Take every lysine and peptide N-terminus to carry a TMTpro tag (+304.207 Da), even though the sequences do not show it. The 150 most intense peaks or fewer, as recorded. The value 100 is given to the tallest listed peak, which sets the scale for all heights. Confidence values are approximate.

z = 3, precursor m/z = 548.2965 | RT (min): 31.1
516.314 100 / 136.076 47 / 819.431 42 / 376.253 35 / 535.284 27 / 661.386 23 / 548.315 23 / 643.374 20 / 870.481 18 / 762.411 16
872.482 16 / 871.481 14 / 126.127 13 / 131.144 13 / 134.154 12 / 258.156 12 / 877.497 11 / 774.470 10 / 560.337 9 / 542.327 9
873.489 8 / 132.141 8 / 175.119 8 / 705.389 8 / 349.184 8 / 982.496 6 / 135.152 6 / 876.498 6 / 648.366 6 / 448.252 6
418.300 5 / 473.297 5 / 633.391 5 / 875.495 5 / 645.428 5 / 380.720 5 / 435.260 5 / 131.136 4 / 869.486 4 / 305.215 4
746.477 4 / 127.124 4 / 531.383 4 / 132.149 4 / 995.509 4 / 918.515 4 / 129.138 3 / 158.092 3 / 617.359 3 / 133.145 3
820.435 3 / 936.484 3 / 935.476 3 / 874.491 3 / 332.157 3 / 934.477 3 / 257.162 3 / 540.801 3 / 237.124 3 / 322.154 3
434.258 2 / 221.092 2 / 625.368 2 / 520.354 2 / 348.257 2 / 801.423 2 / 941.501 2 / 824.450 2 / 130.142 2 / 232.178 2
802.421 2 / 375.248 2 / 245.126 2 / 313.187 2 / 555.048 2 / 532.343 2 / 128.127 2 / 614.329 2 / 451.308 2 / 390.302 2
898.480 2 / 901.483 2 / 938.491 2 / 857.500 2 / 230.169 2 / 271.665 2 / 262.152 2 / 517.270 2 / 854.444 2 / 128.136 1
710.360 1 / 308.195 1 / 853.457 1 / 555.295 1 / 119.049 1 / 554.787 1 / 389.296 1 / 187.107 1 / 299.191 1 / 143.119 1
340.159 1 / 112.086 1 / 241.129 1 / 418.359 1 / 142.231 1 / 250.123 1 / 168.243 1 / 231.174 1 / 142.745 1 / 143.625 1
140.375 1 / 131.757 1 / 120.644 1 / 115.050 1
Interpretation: APSTYGGGLSVSSR [firm]
Monoisotopic mass: 1641.8647 Da
Explained intensity: 53%
Taxon: Homo sapiens
Residues the ladder does not order: P2-S3
Interpreted peaks: {"136.076": "imm. Y", "819.431": "y9", "376.253": "b1", "535.284": "y5", "661.386": "b4", "643.374": "b4-H2O", "762.411": "y8", "126.127": "tag reporter", "131.144": "tag reporter", "134.154": "tag reporter", "560.337": "b3", "542.327": "b3-H2O", "132.141": "tag reporter", "175.119": "y1", "705.389": "y7", "349.184": "y3", "982.496": "y10", "135.152": "tag reporter", "648.366": "y6", "448.252": "y4", "633.391": "a4", "131.136": "tag reporter", "305.215": "tag ion", "127.124": "tag reporter", "132.149": "tag reporter", "995.509": "b8", "129.138": "tag reporter", "158.092": "y1-NH3", "133.145": "tag reporter", "820.435": "y9 isotope", "332.157": "y3-NH3", "221.092": "YG internal", "348.257": "a1", "801.423": "y9-H2O", "824.450": "b5", "130.142": "tag reporter", "802.421": "y9-H2O isotope", "245.126": "y2-NH3", "532.343": "a3", "128.127": "tag reporter", "938.491": "b7", "262.152": "y2", "517.270": "y5-H2O", "128.136": "tag reporter", "187.107": "SV internal", "112.086": "imm. R-NH3", "115.050": "GG internal"}

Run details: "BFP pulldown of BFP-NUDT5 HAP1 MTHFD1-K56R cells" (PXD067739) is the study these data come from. Material from Homo sapiens was analysed. BFP immunoprecipitation, FASP digestion, TMT labelling, pooling, high-pH fractionation into six fractions; nanoLC C18 30 min gradient on Orbitrap Fusion Lumos, DDA with HCD MS2 and a targeted inclusion list. The sample: strain: HAP1; material: cells; genotype: MTHFD1 K56R; extract: BFP pulldown. Digestion of the proteins employed trypsin. Note that the data were acquired on Orbitrap Fusion Lumos with HCD fragmentation.